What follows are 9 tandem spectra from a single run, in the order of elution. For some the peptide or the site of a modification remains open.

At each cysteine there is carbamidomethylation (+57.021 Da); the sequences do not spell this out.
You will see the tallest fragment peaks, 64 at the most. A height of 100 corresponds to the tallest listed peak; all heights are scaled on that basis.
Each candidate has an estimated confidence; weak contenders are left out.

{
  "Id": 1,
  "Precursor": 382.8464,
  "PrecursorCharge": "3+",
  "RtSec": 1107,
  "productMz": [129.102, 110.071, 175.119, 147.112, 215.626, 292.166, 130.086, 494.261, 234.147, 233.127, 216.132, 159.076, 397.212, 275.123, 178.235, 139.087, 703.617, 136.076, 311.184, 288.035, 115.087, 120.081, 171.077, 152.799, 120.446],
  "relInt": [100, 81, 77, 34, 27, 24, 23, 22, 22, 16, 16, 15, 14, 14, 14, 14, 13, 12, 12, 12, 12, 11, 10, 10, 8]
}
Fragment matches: 129.102 [y1-H2O+], 130.086 [y1-NH3+], 136.076 [Imm-Y], 147.112 [y1+], 216.132 [y2-H2O+], 234.147 [y2+], 292.166 [b2+], 397.212 [y3+], 494.261 [y4+]
Best hit: KYS[Phospho]PPPYSK 0.98
Modified residues: phosphorylation on S3 | Intensity explained: 44%

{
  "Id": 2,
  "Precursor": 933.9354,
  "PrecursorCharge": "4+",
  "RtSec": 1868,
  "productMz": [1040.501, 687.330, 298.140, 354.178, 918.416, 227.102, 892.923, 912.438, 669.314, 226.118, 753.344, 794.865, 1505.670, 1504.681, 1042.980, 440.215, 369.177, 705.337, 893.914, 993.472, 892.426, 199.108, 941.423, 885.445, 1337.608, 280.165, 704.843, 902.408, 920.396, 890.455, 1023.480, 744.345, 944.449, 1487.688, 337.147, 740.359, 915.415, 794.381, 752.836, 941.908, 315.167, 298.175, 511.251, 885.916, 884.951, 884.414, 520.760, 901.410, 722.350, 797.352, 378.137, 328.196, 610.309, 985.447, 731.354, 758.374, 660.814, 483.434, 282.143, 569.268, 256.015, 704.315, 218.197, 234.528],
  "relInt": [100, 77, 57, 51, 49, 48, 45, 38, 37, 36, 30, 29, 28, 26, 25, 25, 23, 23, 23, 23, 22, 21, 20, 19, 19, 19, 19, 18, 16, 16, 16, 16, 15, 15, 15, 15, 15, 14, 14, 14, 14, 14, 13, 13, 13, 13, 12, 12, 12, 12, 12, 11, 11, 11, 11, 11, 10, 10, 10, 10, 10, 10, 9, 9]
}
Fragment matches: 226.118 [int PAG], 280.165 [int TPV-H2O], 298.140 [int PEA], 298.175 [int TPV], 328.196 [b3+], 354.178 [int PQQ], 369.177 [int PEAA], 440.215 [b4-NH3+], 511.251 [int PEAAAA], 520.760 [b9++], 660.814 [b12-NH3++], 669.314 [b12++], 687.330 [b6+], 704.315 [y13++], 704.843 [b13++], 731.354 [b14-H2O++], 740.359 [b14++], 752.836 [y14++], 892.426 [y17-H3PO4++], 892.923 [y17-H3PO4++ isotope], 912.438 [b8+], 918.416 [y8+], 941.423 [y17++], 993.472 [y19-H3PO4++], 1023.480 [b9-NH3+], 1040.501 [b9+], 1337.608 [b12+], 1504.681 [y14+]
Best hit: KAQEETPQQPEAAAAVTTPVT[Phospho]PAGHSHPETNSNEK 0.70; else KAQEETPQQPEAAAAVTT[Phospho]PVTPAGHSHPETNSNEK 0.15
The fragments leave the site open.

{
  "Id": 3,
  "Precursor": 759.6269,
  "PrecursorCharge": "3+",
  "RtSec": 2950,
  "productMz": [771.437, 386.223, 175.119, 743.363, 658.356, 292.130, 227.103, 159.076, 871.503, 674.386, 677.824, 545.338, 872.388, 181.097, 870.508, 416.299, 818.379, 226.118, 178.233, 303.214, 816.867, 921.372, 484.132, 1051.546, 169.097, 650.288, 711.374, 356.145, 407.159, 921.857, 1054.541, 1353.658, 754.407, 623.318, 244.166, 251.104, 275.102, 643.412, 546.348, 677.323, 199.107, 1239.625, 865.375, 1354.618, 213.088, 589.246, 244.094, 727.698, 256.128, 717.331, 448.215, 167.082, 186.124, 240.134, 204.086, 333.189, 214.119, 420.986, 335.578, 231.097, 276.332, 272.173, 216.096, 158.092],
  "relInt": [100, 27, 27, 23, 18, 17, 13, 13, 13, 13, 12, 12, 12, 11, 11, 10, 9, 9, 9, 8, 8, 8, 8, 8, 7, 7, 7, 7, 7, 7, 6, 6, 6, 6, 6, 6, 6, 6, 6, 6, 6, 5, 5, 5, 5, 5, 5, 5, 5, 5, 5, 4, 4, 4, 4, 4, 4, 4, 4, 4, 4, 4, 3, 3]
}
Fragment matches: 158.092 [y1-NH3+], 159.076 [b2+], 175.119 [y1+], 303.214 [y2+], 356.145 [int PEE], 386.223 [y6++], 407.159 [int YQD], 416.299 [y3+], 545.338 [y4+], 674.386 [y5+], 754.407 [y6-NH3+], 771.437 [y6+], 870.508 [y7+], 1054.541 [y9-H3PO4+]
Best hit: SAYQDYDS[Phospho]DS[Phospho]DVPEELKR 0.30; else SAYQDY[Phospho]DSDS[Phospho]DVPEELKR 0.25; else SAY[Phospho]QDYDSDS[Phospho]DVPEELKR 0.20; else SAYQDY[Phospho]DS[Phospho]DSDVPEELKR 0.10
The fragments leave the site open.

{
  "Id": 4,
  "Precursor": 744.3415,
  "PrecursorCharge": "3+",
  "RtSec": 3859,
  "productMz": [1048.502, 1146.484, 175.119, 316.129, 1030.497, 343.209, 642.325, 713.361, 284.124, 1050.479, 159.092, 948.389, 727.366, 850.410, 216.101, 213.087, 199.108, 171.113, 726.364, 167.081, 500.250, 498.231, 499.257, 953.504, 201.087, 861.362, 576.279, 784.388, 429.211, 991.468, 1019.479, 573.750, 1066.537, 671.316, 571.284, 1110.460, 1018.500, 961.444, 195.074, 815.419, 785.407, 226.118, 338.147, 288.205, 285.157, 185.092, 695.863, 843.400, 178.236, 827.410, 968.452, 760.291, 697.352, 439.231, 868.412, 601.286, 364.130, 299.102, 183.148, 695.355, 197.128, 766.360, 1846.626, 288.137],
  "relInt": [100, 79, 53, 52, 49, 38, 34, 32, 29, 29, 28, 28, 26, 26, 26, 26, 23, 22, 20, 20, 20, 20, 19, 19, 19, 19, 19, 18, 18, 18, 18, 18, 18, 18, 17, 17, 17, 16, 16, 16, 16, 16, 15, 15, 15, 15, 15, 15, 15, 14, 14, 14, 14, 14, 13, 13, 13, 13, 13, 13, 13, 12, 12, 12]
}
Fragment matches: 159.092 [Imm-W], 171.113 [int PT-CO], 175.119 [y1+], 199.108 [int PT], 201.087 [int AE], 285.157 [int AAAA], 288.137 [a2+], 316.129 [b2+], 343.209 [y3+], 429.211 [b3+], 499.257 [y5-H3PO4+], 500.250 [b4+], 571.284 [b5+], 573.750 [y10++], 642.325 [b6+], 695.355 [b7-H2O+], 713.361 [b7+], 760.291 [y6+], 784.388 [b8+], 850.410 [y8-H3PO4+], 861.362 [y7+], 948.389 [y8+], 1048.502 [y10-H3PO4+], 1146.484 [y10+]
Best hit: WEIAAAAAETAPTSTYSS[Phospho]PAR 0.85; else WEIAAAAAETAPTSTYS[Phospho]SPAR 0.10
The fragments leave the site open.
Modified residues: phosphorylation on S18 | Intensity explained: 50%

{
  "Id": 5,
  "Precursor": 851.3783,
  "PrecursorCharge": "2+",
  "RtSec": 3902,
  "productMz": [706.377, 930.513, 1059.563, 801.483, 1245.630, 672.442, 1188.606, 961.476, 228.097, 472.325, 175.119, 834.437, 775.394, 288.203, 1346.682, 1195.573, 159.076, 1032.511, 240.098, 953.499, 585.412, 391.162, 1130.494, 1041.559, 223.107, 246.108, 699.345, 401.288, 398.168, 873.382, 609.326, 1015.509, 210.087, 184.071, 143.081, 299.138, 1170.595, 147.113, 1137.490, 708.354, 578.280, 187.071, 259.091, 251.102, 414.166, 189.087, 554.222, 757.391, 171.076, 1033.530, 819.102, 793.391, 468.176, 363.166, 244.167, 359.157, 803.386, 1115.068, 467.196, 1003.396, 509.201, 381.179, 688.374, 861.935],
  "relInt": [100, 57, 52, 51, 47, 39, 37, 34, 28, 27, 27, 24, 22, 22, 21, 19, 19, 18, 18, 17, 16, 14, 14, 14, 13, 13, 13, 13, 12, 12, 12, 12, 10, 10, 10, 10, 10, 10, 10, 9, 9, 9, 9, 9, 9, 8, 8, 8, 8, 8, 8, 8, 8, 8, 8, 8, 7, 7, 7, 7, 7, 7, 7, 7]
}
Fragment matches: 159.076 [int TG], 171.076 [b2-H2O+], 175.119 [y1+], 187.071 [int GE], 189.087 [b2+], 259.091 [int EE], 288.203 [y2+], 359.157 [b4-H3PO4+], 401.288 [y3+], 472.325 [y4+], 585.412 [y5+], 672.442 [y6+], 708.354 [y13-H3PO4++], 801.483 [y7+], 1041.559 [y9-H2O+], 1059.563 [y9+], 1170.595 [y10-H2O+], 1188.606 [y10+], 1245.630 [y11+], 1346.682 [y12+]
Best hit: TSS[Phospho]TGEEEESLAILR 0.80; else TS[Phospho]STGEEEESLAILR 0.05
The fragments leave the site open.

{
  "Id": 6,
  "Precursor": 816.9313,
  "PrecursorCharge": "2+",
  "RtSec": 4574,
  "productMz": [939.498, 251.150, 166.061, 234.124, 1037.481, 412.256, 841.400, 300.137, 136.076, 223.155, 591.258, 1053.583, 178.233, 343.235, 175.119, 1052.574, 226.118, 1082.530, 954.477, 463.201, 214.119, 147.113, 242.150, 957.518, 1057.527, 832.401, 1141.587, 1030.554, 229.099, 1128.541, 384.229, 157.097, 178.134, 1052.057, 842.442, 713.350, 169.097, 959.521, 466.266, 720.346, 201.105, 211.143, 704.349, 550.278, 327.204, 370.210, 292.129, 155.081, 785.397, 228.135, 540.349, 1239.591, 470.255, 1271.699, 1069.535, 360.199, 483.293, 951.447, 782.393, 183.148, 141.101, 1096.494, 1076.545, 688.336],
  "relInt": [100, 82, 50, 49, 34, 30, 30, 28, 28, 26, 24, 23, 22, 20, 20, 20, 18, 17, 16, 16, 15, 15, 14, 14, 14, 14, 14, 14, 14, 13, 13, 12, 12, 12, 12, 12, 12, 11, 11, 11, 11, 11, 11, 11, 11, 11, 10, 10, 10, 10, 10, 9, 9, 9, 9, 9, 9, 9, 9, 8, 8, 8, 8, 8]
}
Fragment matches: 157.097 [b2+], 175.119 [y1+], 327.204 [int VNI], 360.199 [y3+], 370.210 [b4+], 466.266 [b5-NH3+], 470.255 [y10-H3PO4++], 483.293 [b5+], 842.442 [y9-H3PO4+], 939.498 [y10-H3PO4+], 1037.481 [y10+]
Best hit: GVVNILPGSGS[Phospho]LVGQR 0.60; else GVVNILPGS[Phospho]GSLVGQR 0.30
The fragments leave the site open.

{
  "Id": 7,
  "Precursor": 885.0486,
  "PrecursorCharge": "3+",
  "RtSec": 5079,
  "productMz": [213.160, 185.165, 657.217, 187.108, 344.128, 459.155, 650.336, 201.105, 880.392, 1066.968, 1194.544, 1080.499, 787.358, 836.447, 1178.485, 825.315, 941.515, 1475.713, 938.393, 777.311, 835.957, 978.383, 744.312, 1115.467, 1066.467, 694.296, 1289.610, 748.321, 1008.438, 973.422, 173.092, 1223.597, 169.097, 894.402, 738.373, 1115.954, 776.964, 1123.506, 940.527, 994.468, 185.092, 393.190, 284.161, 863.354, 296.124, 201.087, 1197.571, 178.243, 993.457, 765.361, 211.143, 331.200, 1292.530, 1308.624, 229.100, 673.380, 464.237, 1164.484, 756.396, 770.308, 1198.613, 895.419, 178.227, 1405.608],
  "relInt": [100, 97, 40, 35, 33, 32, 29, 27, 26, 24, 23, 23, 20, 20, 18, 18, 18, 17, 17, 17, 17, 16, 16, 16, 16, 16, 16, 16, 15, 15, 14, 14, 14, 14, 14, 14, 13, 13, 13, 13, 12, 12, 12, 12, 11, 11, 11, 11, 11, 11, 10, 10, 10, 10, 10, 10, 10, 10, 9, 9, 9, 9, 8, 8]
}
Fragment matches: 169.097 [y2-H2O+], 185.165 [a2+], 187.108 [y2+], 201.105 [int PM-CO], 211.143 [int LP], 213.160 [b2+], 229.100 [int PM], 344.128 [int PMD], 393.190 [y4-H3PO4+], 459.155 [int PMDD], 650.336 [y6-H3PO4+], 694.296 [y12-H2O++], 738.373 [y14-H3PO4++], 748.321 [y6+], 765.361 [y7-H3PO4+], 787.358 [y14++], 863.354 [y7+], 880.392 [y8-H3PO4+], 978.383 [y8+], 993.457 [y9-H3PO4+], 994.468 [y9-H3PO4+ isotope], 1080.499 [y10-H3PO4+], 1115.467 [y20-H3PO4++], 1178.485 [y10+], 1194.544 [y11-H3PO4+], 1292.530 [y11+], 1405.608 [y12+], 1475.713 [y14-H3PO4+]
Best hit: LVLPMDDS[Phospho]EPALNSLDDTRHS[Phospho]PA 0.95; else LVLPMDDS[Phospho]EPALNSLDDT[Phospho]RHSPA 0.05
The fragments leave the site open.
Modified residues: phosphorylation on S8 and phosphorylation on S21 | Intensity explained: 57%

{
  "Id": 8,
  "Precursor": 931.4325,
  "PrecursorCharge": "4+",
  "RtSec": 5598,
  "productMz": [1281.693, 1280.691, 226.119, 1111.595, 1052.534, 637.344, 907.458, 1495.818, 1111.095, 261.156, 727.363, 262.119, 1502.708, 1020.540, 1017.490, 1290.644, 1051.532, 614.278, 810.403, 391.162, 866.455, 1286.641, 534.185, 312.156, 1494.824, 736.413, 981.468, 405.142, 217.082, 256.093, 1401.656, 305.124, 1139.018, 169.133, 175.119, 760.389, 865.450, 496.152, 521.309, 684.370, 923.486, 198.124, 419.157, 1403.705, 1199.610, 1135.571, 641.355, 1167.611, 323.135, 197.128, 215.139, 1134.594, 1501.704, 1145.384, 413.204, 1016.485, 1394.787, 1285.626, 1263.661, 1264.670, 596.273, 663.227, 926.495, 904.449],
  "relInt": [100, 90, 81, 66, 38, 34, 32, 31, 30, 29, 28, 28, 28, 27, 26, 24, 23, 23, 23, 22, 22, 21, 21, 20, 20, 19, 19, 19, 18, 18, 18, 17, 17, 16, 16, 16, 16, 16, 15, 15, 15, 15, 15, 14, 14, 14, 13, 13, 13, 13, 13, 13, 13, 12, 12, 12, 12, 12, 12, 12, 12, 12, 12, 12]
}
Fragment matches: 261.156 [y2+], 521.309 [y4+], 637.344 [y16+++], 684.370 [y5+], 926.495 [y7+], 1111.095 [y19++], 1111.595 [y19++ isotope], 1263.661 [y10-NH3+], 1264.670 [y10-NH3+ isotope], 1280.691 [y10+], 1281.693 [y10+ isotope], 1494.824 [y12+], 1495.818 [y12+ isotope]
Best hit: QS[Phospho]SMDSEGNFNPQPVDTSNITIPEKLEYFINK 0.40; else QSS[Phospho]MDSEGNFNPQPVDTSNITIPEKLEYFINK 0.25; else QSSMDS[Phospho]EGNFNPQPVDTSNITIPEKLEYFINK 0.20
The fragments leave the site open.

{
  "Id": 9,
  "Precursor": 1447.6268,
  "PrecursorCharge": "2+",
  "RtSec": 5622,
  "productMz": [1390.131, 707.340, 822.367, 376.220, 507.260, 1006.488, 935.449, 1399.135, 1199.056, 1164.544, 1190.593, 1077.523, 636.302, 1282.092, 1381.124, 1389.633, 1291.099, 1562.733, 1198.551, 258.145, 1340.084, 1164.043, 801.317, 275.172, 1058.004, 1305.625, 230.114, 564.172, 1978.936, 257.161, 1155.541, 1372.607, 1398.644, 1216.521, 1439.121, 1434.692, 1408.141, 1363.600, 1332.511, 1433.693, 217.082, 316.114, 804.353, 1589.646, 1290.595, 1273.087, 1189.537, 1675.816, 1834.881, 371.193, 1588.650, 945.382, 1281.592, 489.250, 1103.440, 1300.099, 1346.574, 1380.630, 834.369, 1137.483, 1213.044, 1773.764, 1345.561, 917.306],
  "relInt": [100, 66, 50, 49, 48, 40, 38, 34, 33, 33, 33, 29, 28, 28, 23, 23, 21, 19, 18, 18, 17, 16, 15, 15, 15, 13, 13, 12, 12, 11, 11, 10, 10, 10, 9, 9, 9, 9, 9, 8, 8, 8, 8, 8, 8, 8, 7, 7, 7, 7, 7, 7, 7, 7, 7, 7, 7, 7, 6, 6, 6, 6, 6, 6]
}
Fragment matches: 217.082 [b2+], 230.114 [int TQ], 257.161 [y2-H2O+], 258.145 [y2-NH3+], 275.172 [y2+], 316.114 [int DAE], 371.193 [int IEQ], 376.220 [y3+], 489.250 [y4-H2O+], 507.260 [y4+], 564.172 [int PSS[Phospho]PD], 636.302 [y5+], 707.340 [y6+], 804.353 [y7-H2O+], 822.367 [y7+], 917.306 [b8+], 935.449 [y8+], 1006.488 [y9+], 1058.004 [y20++], 1077.523 [y10+], 1155.541 [y22-NH3++], 1164.043 [y22++], 1164.544 [y22++ isotope], 1198.551 [y23-H3PO4++], 1199.056 [y23-H3PO4++ isotope], 1290.595 [y25-H3PO4++], 1291.099 [y25-H3PO4++ isotope], 1305.625 [y12+], 1332.511 [b13+], 1398.644 [parent-H3PO4++], 1433.693 [y13+], 1434.692 [y13+ isotope], 1439.121 [parent-NH3++], 1562.733 [y14+], 1675.816 [y15+]
Best hit: SEPSS[Phospho]PDHGSSAIEQDLAALDAEMTQK 0.85; else SEPS[Phospho]SPDHGSSAIEQDLAALDAEMTQK 0.15
The fragments leave the site open.
Modified residues: phosphorylation on S5 | Intensity explained: 62%

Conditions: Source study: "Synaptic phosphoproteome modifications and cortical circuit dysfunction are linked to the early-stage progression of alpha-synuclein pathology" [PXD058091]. This sample is of Mus musculus origin. Mice were injected in the cortex or striatum with mouse alpha-synuclein preformed fibrils (PFFs) or monomeric alpha-synuclein as control to model early synucleinopathy. Phosphoproteomics of sensorimotor cortex homogenates 3 months post-injection compares PFF- versus monomer-injected animals for each injection site. Sample details: strain: C57; material: sensorimotor cortex homogenate; treatment: alpha-synuclein preformed fibrils; time: 3 months post-injection; extract: phosphopeptide enrichment (PolyMAC). Proteins were digested with trypsin. Measured on Orbitrap Fusion Lumos (HCD).